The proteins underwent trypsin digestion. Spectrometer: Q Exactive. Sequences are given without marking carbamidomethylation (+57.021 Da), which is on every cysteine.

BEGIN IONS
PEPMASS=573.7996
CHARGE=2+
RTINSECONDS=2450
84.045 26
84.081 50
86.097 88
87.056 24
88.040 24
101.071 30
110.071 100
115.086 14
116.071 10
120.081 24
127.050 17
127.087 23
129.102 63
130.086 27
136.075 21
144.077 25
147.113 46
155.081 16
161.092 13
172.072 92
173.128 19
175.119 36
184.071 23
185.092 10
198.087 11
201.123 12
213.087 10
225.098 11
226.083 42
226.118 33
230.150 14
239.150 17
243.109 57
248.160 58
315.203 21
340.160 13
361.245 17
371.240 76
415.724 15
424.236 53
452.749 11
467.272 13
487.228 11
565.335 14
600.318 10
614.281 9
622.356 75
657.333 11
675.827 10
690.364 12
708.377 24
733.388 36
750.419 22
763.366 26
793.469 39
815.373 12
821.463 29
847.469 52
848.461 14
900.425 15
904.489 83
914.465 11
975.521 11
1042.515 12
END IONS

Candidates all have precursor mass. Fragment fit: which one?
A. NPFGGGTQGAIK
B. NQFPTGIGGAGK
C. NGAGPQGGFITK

Best fit: C
Matched b and y ions stand at 1 for A, 5 for B and 13 for C.

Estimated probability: 99%
Fragment ions: 172.072 = b2, 86.097 = Imm-L/I, 904.489 = y9, 622.356 = y6, 129.102 = y1-18, 248.160 = y2, 243.109 = b3, 424.236 = y8(2+), 847.469 = y8, 84.081 = Imm-K-17, 147.113 = y1, 226.083 = b3-17, 733.388 = y7-17, 226.118 = internal-PQ, 101.071 = Imm-Q, 130.086 = y1-17, 84.045 = Imm-Q-17, 144.077 = a2, 87.056 = a1, 120.081 = Imm-F, 127.087 = internal-GP-28, 750.419 = y7, 361.245 = y3, 155.081 = internal-GP, 415.724 = y8-17(2+), 230.150 = y2-18, 565.335 = y5, 340.160 = internal-GPQG, 452.749 = y9(2+), 975.521 = y10, 487.228 = internal-PQGGF, 225.098 = b3-18, 600.318 = internal-PQGGFI